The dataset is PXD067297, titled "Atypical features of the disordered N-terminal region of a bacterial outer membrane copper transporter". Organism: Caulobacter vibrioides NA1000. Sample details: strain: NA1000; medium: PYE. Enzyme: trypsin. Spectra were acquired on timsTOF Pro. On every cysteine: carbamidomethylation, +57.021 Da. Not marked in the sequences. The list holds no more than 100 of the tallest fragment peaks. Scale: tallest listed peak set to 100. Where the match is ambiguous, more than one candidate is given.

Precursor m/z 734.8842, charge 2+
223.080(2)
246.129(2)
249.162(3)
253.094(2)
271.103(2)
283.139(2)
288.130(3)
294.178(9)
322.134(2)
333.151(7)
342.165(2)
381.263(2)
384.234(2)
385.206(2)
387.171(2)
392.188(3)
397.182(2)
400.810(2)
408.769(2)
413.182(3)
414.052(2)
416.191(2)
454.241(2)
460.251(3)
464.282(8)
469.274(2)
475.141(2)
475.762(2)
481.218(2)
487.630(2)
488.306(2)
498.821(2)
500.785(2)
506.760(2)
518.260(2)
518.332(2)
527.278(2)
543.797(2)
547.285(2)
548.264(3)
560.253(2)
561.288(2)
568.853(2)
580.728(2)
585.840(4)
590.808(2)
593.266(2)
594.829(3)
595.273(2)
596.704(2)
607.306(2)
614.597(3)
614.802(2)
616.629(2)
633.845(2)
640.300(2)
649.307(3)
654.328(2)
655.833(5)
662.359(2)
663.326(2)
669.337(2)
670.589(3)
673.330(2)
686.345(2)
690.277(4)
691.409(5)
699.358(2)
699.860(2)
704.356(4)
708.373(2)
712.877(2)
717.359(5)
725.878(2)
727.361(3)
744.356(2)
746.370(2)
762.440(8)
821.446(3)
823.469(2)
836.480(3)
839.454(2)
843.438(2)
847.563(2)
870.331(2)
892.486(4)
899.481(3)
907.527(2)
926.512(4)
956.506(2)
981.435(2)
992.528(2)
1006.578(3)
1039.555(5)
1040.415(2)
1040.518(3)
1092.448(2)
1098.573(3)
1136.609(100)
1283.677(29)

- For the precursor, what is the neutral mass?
  The calculation (m/z − 1.00728) × 2 returns 1467.754 Da.

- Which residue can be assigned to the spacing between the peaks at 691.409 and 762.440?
  The residue matching the gap of 71.031 is alanine (A), residue mass 71.037.

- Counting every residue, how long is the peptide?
  Length: 14 residues.

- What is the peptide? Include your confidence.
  {"ANFPGGYANLAVFK": "99%"}

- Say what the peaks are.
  {"y2": 294.18, "b3": 333.15, "b4-NH3": 413.18, "internal NFPG": 416.19, "y4": 464.28, "b7-NH3": 690.28, "y6": 691.41, "y13 2+": 699.36, "y13 2+ 13C": 699.86, "parent-H2O 2+": 725.88, "y7": 762.44, "y10": 1039.56, "y11": 1136.61, "y12": 1283.68}

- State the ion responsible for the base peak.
  It is y11 at m/z 1136.609: the last 11 residues (PGGYANLAVFK), charge 1+.

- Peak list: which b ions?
  b3.

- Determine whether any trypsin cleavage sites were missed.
  No missed sites.